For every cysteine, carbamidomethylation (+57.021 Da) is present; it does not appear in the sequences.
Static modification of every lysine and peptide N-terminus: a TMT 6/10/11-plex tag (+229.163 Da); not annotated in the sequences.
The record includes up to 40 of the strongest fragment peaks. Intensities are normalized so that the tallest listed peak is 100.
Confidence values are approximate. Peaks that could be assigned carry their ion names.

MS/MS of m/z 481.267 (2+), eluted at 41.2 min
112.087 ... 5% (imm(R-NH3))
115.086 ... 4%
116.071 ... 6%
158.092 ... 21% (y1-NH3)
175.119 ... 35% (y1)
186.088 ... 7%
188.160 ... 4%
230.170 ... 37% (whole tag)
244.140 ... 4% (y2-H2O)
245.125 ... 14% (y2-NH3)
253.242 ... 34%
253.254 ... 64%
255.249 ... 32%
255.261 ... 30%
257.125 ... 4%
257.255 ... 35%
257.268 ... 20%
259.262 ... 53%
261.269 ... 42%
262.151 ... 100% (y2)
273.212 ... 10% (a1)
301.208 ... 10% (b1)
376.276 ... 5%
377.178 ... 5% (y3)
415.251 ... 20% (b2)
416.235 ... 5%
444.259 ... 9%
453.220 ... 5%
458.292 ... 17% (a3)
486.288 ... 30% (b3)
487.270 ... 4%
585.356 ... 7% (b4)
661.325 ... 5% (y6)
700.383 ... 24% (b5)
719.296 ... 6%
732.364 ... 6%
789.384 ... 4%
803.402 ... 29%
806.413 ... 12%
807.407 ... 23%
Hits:
#1 ANAVN(+0.98)SR (high)
Modified residues: deamidation on N5 | Chemical formula: C36[13C]4H69N12[15N]O14 | Calculated mass: 960.5191 Da | Cleavages seen: 6 of 6 | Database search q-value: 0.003 | Protein: Myosin heavy chain (MGAL_10B062845, A0A8B6EPW8) | Protein positions: 1138-1144 | Taxon: Mytilus galloprovincialis | Precursor neutral mass: 960.519 Da

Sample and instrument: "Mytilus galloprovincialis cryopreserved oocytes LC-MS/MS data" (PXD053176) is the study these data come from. Material from Mytilus galloprovincialis was analysed. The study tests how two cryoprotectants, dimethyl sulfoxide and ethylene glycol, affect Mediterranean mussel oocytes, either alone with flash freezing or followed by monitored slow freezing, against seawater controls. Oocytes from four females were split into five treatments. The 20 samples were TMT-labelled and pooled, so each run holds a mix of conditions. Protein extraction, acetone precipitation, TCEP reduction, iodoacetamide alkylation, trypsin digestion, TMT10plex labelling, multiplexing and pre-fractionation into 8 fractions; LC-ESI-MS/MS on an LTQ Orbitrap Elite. Sample conditions: material: oocytes; multiplexed conditions: seawater control, DMSO 1.5 M, ethylene glycol 1.5 M, each cryoprotectant with flash freezing or monitored slow freezing; fraction: 1. enzyme=trypsin. The mass spectrometer used for acquisition was LTQ Orbitrap Elite.